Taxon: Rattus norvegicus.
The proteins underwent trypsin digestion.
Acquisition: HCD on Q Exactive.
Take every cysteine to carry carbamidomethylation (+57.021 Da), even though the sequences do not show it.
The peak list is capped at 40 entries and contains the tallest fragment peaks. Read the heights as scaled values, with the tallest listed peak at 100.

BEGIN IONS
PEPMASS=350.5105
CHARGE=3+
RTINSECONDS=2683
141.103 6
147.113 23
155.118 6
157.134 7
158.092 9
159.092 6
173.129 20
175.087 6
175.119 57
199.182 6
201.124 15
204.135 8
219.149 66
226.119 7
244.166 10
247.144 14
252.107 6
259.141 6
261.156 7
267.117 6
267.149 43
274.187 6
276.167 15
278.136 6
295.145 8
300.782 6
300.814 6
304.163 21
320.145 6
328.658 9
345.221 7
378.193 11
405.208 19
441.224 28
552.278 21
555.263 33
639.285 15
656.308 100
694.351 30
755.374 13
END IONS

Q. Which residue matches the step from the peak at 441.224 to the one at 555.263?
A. Taking the difference yields 114.039, in agreement with asparagine (N), residue mass 114.043.

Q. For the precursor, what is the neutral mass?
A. (m/z − 1.00728) × 3 = 1048.510 Da.

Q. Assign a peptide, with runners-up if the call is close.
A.
  FFVTNHER [0.99]

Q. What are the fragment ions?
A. 158.09 = y1-NH3, 173.13 = int(VT-CO), 175.12 = y1, 201.12 = int(VT), 219.15 = int(FV-CO), 247.14 = int(FV), 252.11 = int(NH), 267.15 = a2, 278.14 = y4++, 295.15 = b2, 304.16 = y2, 320.15 = y5-NH3++, 328.66 = y5++, 378.19 = y6++, 441.22 = y3, 555.26 = y4, 639.29 = y5-NH3, 656.31 = y5, 755.37 = y6

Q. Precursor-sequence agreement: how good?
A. The calculated m/z comes out at 350.5103, for an error of +0.6 ppm.

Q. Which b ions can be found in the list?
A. b2.

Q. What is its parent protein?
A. Mannose-binding protein A (Mbl1, P19999), residues 128 to 135.